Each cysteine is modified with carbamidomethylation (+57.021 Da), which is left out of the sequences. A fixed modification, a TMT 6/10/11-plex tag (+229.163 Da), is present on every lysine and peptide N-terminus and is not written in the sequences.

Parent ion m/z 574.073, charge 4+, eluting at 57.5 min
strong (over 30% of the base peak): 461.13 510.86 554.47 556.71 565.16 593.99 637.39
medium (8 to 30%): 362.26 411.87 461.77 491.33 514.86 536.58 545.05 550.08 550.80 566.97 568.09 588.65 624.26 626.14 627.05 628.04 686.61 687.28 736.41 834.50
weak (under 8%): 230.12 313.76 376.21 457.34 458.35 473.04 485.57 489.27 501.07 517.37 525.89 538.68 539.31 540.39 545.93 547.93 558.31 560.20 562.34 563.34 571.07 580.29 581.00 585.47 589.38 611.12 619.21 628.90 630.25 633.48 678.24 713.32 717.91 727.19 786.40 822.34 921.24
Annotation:
514.86: y9 2+
593.99: y11 2+
637.39: y12 2+
687.28: y13 2+
736.41: y14 2+
491.33: y14 3+
834.50: y16 2+
556.71: y16 3+
626.14: b4
411.87: b6 2+
510.86: b8 2+
554.47: b9 2+
633.48: b11 2+
550.80: y10 2+ or y16-H2O 3+
627.05: b4 13C
Match: EAPVPVVVSSADGDTVRPLR
Match confidence: 0.99
Formula: C97[13C]4H170N27[15N]O32
Theoretical neutral mass: 2292.2640 Da
Matched intensity: 53%
Cleavages seen: 6 of 19
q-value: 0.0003
Protein match: Serine/threonine-protein kinase LMTK3 (Lmtk3, Q5XJV6)
Position in protein: 1272-1291
Taxon: Mus musculus
Measured neutral mass: 2292.263 Da

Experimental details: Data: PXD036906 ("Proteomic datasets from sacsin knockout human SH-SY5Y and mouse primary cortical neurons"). Taxonomy: Mus musculus. Digested with trypsin. Fragmentation was done with CID. Expect fragment mass errors of up to 0.5 m/z.